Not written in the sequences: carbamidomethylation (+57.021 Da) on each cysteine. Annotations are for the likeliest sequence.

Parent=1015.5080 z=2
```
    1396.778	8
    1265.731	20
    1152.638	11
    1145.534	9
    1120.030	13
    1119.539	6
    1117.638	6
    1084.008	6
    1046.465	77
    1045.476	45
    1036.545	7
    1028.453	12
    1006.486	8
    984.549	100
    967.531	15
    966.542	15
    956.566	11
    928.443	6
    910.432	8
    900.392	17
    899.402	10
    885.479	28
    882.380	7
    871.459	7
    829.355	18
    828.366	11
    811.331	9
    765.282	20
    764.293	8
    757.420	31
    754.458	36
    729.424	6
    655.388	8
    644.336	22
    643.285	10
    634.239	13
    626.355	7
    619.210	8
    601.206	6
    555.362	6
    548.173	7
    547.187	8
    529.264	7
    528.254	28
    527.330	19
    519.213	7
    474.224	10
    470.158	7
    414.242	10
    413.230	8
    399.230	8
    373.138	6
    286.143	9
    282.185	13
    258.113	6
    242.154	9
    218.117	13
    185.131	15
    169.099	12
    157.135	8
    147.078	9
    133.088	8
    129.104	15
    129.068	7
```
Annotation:
* 129.068 = y2-H2O
* 147.078 = y2
* 157.135 = int. AI-CO
* 169.099 = int. PA
* 185.131 = int. AI
* 218.117 = y3
* 242.154 = int. IQ
* 258.113 = int. GEA
* 282.185 = int. PAI
* 286.143 = int. DGL
* 399.230 = int. DGLI
* 413.230 = int. PAIM
* 414.242 = int. KDGL
* 474.224 = b4
* 519.213 = y6
* 528.254 = int. PAIMD
* 634.239 = y7
* 643.285 = int. PAIMDN[Deamidated]
* 644.336 = b6
* 729.424 = a7
* 757.420 = b7
* 765.282 = y8
* 885.479 = b8
* 966.542 = b9-H2O
* 967.531 = b9-NH3
* 984.549 = b9
* 1028.453 = y11-H2O
* 1046.465 = y11
* 1145.534 = y12
* 1152.638 = b11
* 1265.731 = b12
* 1396.778 = b13
Peptide call: TEKDGLIQVPAIMDN[Deamidated]GEAGA (95%)
Modified residues: deamidation on N15
Chemical formula: C85H140N22O33S
Theoretical neutral mass: 2028.9674 Da
Share of listed intensity explained: 62%
Bonds covered: 11 of 19
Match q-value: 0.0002
Source protein: Aspartyl/glutamyl-tRNA(Asn/Gln) amidotransferase subunit C (gatC, A0AAW8R964)
Location: 82-101
Observed mass: 2029.001 Da
Order taken from the database: T1-D4, G5-L6, P10-A11, N15-E17, G19-A20

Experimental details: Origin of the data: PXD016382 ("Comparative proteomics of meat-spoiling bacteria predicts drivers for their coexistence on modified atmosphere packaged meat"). Experimental condition: material: bacterial cells; medium: meat simulation medium; time: exponential growth phase. The peptides come from proteins digested with trypsin. Fragmentation by HCD; spectra measured on Q Exactive HF-X.